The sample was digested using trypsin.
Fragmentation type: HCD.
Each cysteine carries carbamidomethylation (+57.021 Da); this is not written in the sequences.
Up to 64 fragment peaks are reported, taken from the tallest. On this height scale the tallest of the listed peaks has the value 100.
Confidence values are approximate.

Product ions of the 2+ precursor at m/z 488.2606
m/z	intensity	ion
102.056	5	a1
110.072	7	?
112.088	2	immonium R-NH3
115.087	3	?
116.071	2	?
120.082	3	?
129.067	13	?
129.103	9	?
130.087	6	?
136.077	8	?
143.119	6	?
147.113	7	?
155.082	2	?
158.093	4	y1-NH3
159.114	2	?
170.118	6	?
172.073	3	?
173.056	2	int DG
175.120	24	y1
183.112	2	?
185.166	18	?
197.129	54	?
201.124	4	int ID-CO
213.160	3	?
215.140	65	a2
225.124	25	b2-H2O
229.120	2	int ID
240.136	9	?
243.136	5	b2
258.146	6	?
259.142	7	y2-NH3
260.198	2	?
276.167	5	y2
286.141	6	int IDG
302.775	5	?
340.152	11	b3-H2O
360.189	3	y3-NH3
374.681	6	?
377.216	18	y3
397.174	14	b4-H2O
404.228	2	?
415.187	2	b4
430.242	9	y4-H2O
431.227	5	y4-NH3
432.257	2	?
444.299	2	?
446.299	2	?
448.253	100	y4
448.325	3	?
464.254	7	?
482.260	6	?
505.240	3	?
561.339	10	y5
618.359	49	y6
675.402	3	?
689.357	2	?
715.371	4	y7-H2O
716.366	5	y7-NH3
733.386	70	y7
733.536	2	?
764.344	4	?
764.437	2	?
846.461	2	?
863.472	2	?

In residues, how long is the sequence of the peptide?
It has 9 residues.

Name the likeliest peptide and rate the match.
EIDGIATTR
Est. probability: 99%